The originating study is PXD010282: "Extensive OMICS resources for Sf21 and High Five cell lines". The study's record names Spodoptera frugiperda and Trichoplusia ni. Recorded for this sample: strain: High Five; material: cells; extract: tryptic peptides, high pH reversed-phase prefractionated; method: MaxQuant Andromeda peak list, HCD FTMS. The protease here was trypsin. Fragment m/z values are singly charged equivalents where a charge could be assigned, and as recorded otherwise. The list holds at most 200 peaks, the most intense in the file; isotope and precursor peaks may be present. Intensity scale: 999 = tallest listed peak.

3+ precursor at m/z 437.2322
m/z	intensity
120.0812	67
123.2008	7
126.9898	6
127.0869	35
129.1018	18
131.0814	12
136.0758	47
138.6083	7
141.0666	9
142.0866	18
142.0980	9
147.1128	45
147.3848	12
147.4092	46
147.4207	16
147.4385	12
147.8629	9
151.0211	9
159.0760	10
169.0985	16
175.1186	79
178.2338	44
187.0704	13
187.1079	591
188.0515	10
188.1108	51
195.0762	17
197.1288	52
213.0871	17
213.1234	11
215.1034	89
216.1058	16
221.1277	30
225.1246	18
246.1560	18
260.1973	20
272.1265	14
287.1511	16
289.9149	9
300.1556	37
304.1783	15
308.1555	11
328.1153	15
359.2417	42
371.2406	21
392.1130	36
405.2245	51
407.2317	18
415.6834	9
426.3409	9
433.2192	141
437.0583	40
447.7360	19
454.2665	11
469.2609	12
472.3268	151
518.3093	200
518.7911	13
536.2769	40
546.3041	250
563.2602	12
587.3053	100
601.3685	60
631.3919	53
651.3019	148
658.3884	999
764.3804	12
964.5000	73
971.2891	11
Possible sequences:
* FREILDEM[Oxidation]IK, very high
PTMs: oxidation on M8
Calculated mass: 1308.6748 Da
Precursor error: -0.0 ppm
Intensity explained: 28%
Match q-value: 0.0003
From protein: DnaJ homolog subfamily C member 9 (LOC113500670, A0A7E5W9L2)
Position in protein: 159-168
Residues the ladder does not order: F1-R2
Interpreted peaks:
m/z 147.1128: y1
m/z 260.1973: y2
m/z 407.2317: y3
m/z 536.2769: y4
m/z 651.3019: y5
m/z 764.3804: y6
m/z 304.1783: b2
m/z 433.2192: b3
m/z 546.3041: b4
m/z 129.1018: y1-H2O
m/z 587.3053: y5-CH4SO
m/z 287.1511: b2-NH3
m/z 405.2245: a3
m/z 518.3093: a4
m/z 392.1130: DEM[Oxidation] internal
m/z 120.0812: F immonium